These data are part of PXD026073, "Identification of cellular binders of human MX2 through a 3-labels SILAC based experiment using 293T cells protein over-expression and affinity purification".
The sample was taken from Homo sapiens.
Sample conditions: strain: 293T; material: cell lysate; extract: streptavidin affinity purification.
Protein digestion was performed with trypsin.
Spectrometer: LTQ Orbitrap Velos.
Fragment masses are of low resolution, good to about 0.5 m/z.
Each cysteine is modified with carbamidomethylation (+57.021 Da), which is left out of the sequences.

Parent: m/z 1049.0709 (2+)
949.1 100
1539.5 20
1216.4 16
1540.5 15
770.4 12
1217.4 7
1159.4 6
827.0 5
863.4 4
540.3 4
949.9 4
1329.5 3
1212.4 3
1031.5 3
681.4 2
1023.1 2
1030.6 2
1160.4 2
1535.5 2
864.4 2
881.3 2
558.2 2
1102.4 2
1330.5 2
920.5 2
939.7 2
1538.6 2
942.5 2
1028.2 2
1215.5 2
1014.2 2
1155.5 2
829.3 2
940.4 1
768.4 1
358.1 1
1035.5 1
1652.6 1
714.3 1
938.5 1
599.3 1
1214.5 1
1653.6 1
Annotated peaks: y10 at 1159.4; y11 at 1216.4; y12 at 1329.5; y14 at 1539.5; y14++ at 770.4; y15++ at 827.0; y17++ at 949.1; b11 at 1155.5; b5-H2O at 540.3; b8-H2O at 863.4; b8-H2O isotope at 864.4; y10 isotope at 1160.4; y11 isotope at 1217.4; y12 isotope at 1330.5; y14 isotope at 1540.5
First choice: TVPFLPLLGGCIDDTILSR(+10.01)
Reliability: 99%
Chemical formula: C88[13C]6H155N19[15N]4O28S
Matched intensity: 80%
Source protein: Large ribosomal subunit protein uL10m (MRPL10, Q7Z7H8)
Organism: Homo sapiens